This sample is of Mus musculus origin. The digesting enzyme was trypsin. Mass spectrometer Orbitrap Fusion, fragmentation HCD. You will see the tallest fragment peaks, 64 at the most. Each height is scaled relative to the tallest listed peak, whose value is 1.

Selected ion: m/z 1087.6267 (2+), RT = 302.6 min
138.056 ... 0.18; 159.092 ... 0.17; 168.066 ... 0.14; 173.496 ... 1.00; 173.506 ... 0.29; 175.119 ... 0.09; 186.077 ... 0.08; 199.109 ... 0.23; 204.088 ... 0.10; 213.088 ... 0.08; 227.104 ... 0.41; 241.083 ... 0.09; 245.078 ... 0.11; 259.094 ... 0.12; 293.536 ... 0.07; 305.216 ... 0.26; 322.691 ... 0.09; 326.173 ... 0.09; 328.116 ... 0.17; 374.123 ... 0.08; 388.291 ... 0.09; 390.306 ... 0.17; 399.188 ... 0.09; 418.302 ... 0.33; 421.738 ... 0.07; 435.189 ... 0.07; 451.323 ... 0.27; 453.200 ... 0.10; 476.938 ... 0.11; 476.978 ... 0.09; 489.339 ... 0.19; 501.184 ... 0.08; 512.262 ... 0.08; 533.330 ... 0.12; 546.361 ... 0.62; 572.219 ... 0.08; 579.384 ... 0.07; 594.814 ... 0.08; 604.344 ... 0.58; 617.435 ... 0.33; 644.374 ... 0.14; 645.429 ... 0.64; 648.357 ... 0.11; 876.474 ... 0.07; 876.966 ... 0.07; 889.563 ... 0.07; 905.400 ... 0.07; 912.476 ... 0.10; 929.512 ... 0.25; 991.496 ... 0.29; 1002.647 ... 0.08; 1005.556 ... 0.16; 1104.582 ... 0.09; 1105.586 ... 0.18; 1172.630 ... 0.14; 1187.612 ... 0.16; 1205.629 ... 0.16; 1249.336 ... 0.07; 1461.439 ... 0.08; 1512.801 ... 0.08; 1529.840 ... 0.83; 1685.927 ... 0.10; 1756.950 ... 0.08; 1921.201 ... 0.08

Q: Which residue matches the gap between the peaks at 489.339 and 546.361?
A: The spacing comes out at 57.022. That corresponds to glycine (G), residue mass 57.021.

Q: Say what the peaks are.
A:
175.119,y_1 +R
604.344,y_5
929.512,y_8 +PLD
1172.630,y_11 +GSV
1529.840,y_14 +PFL
1685.927,y_16 +GV
418.302,b_1 +[TMTpro]-L
489.339,b_2 +A
546.361,b_3 +G
645.429,b_4 +V
1002.647,b_7 +PFL
912.476,y_8-NH3
1512.801,y_14-NH3
390.306,a_1
617.435,a_4
326.173,internal PLD
305.216,cleaved tag

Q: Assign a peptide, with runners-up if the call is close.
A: [TMTpro]-LAGVPFLGSVPLDSQLTR (very strong, 99%)

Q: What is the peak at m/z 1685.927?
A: The peak at m/z 1685.927 comes from y_16, that is, the last 16 residues (GVPFLGSVPLDSQLTR), charge 1+.

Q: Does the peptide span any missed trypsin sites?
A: None present.